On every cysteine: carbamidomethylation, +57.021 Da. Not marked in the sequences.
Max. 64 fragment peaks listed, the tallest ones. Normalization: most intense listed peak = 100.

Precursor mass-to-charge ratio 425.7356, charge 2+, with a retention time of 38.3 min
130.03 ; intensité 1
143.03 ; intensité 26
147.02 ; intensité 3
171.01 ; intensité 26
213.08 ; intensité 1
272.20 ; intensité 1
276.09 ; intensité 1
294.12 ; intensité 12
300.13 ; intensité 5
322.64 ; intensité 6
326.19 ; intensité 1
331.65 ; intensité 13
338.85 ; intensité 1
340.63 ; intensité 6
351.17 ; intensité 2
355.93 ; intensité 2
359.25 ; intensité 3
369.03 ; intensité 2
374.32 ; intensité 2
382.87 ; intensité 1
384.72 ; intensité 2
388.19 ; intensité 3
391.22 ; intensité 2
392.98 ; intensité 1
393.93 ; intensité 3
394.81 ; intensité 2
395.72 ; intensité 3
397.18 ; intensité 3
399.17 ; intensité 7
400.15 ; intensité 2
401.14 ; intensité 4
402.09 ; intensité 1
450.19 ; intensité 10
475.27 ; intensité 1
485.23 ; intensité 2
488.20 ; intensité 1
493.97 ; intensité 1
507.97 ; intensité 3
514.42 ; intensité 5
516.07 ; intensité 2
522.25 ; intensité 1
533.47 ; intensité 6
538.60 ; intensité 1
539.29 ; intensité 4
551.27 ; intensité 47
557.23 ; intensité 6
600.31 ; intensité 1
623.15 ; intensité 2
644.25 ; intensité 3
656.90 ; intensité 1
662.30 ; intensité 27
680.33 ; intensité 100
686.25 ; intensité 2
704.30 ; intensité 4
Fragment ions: y1 147.02; y2 294.12; y3 450.19; y4 551.27; y5 680.33; y5²⁺ 340.63; y6²⁺ 397.18; b2 171.01; b3 300.13; b4 401.14; b5 557.23; b6 704.30; y5-H2O 662.30; y5-H2O²⁺ 331.65; b5-H2O 539.29; b6-H2O 686.25; a2 143.03; b4 13C 402.09
Proposed peptide: GLETK[Formyl]FK
Conf.: 85%
Close rivals: none
Chemical formula: C39H63N9O12 | Monoisotopic mass: 849.4596 Da | Precursor mass error: -3.5 ppm | Intensity explained: 79% | Bonds covered: 6 of 6 | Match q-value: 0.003 | Protein match: Noelin (Olfm1, O88998) | Location: 131-137 | Taxon: Mus musculus | Precursor neutral mass: 849.457 Da

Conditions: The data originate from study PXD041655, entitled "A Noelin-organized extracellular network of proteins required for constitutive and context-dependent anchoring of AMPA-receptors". Species in the dataset: Mus musculus and Rattus norvegicus. The sample: method: Orbitrap Elite, nanoLC-MS/MS, CID top-10, positive; genotype: wild type; treatment: affinity purification with anti-His-tag antibody. Digestion: trypsin. Fragmentation was done with CID. The fragment scans are low resolution (about ±0.5 m/z).